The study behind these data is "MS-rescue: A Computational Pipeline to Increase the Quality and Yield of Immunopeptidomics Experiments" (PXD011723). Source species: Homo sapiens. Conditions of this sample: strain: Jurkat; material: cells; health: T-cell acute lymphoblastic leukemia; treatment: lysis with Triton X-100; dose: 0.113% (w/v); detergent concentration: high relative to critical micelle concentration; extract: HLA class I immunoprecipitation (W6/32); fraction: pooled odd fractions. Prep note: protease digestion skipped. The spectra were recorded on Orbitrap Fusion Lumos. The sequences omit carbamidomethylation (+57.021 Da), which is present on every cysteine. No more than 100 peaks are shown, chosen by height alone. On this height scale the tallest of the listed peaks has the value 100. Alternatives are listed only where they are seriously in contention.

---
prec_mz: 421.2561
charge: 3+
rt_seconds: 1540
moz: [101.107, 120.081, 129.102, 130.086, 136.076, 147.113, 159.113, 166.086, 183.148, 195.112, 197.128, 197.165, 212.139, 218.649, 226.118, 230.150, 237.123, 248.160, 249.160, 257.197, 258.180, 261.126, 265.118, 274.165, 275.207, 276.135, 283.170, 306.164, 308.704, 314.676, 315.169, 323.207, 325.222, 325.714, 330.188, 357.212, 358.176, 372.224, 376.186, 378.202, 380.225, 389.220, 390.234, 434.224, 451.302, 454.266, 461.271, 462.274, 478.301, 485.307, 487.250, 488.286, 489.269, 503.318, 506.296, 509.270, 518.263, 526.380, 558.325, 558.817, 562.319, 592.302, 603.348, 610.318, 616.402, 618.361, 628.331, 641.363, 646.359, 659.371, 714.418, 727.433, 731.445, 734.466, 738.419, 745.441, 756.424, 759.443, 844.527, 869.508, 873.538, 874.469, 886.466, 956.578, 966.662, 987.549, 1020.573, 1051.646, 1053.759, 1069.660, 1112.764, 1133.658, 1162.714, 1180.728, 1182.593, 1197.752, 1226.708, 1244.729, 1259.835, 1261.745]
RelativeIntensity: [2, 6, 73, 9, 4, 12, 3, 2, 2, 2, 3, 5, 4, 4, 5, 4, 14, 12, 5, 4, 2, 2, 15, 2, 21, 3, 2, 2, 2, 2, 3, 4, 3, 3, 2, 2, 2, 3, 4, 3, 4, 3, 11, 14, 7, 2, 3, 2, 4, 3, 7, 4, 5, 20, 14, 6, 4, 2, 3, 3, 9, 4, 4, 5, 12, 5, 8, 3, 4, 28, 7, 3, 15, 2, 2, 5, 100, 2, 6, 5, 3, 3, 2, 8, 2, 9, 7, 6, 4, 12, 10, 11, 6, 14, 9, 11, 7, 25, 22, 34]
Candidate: KLM(ox)KEILDKK
Probability correct: 99%
Molecular formula: C56H104N14O16S | Monoisotopic mass: 1260.7475 Da | Mass error: -0.8 ppm | Explained intensity: 40% | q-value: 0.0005 | Precursor neutral mass: 1260.746 Da | Order taken from the database: none
Annotation:
y1: 147.113
y2: 275.207
y3: 390.234
y4: 503.318
y5: 616.402
y5^2: 308.704
y6: 745.441
y7: 873.538
y8: 1020.573
y9: 1133.658
b3: 389.220
b3^2: 195.112
b5: 646.359
b6: 759.443
b6^2: 380.225
b8: 987.549
b9^2: 558.325
y1-18: 129.102
y1-17: 130.086
y2-18: 257.197
y2-17: 258.180
y3-18: 372.224
y4-18: 485.307
y6-18: 727.433
y8-64: 956.578
y9-64: 1069.660
y9-17^2: 558.817
b3-64: 325.222
b5-18^2: 314.676
b5-17^2: 315.169
b9-64: 1051.646
a1: 101.107
a5: 618.361
a6: 731.445
parent: 1261.745
internal-LDK: 357.212
internal-LM(ox)KE: 518.263
Likely interfering peptide: KTYIPPKGETK, 3+, precursor 421.24. Ions: b2 230.150, y2 248.160, y4 434.224, b4 506.296, y5 562.319, b5 603.348, y6 659.371, y7 756.424, y8 869.508